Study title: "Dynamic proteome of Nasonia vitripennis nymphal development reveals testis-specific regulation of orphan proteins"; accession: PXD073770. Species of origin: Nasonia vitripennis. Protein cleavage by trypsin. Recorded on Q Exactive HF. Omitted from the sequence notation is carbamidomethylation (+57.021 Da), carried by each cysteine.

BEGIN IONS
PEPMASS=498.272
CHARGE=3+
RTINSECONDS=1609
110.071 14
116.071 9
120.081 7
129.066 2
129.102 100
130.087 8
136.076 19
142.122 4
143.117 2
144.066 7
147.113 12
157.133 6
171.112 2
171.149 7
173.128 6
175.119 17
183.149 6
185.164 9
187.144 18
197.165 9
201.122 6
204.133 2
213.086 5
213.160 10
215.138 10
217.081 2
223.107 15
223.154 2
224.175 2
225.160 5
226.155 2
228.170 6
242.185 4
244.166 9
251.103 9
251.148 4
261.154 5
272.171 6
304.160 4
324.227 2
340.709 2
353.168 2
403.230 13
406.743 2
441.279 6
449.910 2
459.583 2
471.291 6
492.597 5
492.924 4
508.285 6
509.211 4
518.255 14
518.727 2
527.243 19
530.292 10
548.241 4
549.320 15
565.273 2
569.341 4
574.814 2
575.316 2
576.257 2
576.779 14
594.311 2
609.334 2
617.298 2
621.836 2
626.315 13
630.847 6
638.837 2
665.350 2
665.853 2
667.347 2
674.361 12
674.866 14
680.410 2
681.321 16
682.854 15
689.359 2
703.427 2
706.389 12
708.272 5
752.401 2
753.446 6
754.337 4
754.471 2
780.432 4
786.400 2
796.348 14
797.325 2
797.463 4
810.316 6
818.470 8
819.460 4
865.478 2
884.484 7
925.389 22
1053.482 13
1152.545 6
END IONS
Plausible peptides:
1. KLVVKEDYDVER	secure
Elemental formula: C66H109N17O22
Matched intensity: 30%
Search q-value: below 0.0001
Observed mass: 1491.794 Da
Stretches of unproven order: none
Matched peaks:
m/z 136.076: Y immonium
m/z 175.119: y1
m/z 224.175: b2-H2O
m/z 225.160: b2-NH3
m/z 242.185: b2
m/z 304.160: y2
m/z 324.227: b3-NH3
m/z 403.230: y3
m/z 406.743: b7(2+)
m/z 492.597: prec-NH3(3+)
m/z 518.255: y4
m/z 518.727: y8-NH3(2+)
m/z 527.243: y8(2+)
m/z 576.779: y9(2+)
m/z 617.298: y10-H2O(2+)
m/z 626.315: y10(2+)
m/z 681.321: y5
m/z 682.854: y11(2+)
m/z 796.348: y6
m/z 925.389: y7
m/z 1053.482: y8
m/z 1152.545: y9